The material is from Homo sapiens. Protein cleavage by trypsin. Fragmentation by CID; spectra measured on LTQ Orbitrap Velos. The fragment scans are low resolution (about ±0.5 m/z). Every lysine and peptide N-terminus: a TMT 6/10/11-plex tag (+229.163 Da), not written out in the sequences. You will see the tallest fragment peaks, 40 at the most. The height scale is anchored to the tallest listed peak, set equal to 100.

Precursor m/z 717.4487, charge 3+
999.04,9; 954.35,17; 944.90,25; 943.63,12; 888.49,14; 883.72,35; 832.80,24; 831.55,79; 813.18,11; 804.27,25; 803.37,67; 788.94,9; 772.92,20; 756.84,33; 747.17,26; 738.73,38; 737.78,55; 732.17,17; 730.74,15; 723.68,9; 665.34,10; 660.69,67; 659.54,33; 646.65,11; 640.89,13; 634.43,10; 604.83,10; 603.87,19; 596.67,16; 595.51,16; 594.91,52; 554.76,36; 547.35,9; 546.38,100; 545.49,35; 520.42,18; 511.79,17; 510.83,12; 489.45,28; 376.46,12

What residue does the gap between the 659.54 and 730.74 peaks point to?
The step is 71.20; alanine (A) has residue mass 71.04 and matches it.

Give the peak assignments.
y1 +K 376.46, y2 +I 489.45, y3 +G 546.38, y4 +I 659.54, y5 +A 730.74, y7 +IT 944.90, y10 2+ +HSV 634.43, b6 883.72, b7 2+ +H 510.83, b8 2+ +S 554.76, b9 2+ +V 603.87, b10 2+ +I 660.69, b13 2+ +TAI 803.37, b8-H2O 2+ 545.49, b9-H2O 2+ 594.91, y6 or b14 2+ 831.55, y3 13C 547.35

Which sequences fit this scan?
1. EIAVQIHSVITAIGIK 99%

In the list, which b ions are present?
b6, b7, b8, b9, b10 and b13.